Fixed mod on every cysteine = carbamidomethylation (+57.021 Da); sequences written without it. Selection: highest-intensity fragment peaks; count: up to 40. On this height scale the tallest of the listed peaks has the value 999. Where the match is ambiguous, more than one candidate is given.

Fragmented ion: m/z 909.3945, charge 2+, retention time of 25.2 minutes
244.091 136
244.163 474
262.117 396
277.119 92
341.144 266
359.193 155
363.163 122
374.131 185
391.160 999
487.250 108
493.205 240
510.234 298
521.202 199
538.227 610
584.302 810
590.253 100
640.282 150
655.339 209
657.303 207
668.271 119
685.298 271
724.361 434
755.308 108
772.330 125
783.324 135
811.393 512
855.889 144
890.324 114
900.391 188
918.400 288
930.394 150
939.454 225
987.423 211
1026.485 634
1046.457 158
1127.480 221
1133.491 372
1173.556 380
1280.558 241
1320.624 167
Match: unassigned

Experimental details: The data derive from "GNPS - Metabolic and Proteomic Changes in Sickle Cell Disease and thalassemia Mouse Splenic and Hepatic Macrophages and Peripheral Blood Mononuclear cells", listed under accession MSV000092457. Organism: Mus musculus. Macrophages isolated from spleen and liver, plus peripheral blood mononuclear cells, from mice; metabolomic and proteomic LC-MS on a timsTOF Pro 2. Conditions of this sample: material: spleen macrophages; health: beta-thalassemia; genotype: Hbbth3/+ (heterozygous beta1/beta2 globin deletion). The protease here was trypsin. Source instrument: timsTOF Pro 2.